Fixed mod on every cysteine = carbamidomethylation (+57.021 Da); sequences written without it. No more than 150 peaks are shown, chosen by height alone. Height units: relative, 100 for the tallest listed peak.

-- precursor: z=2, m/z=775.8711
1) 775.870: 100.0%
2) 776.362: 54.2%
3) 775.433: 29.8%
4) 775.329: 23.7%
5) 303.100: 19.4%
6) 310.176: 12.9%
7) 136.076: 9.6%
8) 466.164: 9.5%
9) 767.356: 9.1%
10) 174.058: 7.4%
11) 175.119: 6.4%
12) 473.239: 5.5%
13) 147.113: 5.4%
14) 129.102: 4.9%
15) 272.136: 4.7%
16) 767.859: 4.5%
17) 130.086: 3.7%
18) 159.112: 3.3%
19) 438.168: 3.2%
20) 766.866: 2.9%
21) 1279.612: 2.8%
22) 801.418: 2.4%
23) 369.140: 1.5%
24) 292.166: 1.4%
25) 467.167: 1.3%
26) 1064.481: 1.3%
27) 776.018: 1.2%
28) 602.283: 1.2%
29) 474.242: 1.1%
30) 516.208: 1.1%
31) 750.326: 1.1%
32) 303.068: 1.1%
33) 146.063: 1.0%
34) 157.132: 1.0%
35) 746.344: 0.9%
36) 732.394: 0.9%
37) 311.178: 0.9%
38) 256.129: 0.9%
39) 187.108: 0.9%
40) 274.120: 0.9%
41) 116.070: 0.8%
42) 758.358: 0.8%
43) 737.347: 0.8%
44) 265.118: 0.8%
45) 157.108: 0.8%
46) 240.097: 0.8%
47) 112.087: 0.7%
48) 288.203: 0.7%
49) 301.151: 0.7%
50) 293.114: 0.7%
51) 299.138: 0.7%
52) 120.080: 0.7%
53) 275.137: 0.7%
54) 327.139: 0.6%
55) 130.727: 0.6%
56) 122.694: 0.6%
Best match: RDYWENLSPASGR
How sure: highly likely
Modifications: none
Chemical formula: C67H99N21O22
Calculated mass: 1549.7274 Da
Precursor error: +0.2 ppm
Share of listed intensity explained: 41%
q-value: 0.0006
Order not shown by the fragments: R1-D2, Y3-E5, N6-S8, P9-G12
Ions assigned: Imm-R-NH3 = 112.087, Imm-Y = 136.076, y1-H2O = 157.108, y1 = 175.119, internal SPA = 256.129, b2 = 272.136, b5 = 750.326, parent-H2O 2+ = 766.866, parent-NH3 2+ = 767.356, parent-NH3 2+ 13C = 767.859, parent 2+ = 775.870, y8 = 801.418, b8 = 1064.481, y11 = 1279.612

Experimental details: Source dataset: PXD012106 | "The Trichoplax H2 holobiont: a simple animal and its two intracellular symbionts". Biological source: Trichoplax sp. H2. Digestion: trypsin. The measurements used Q Exactive as the mass spectrometer and HCD for fragmentation.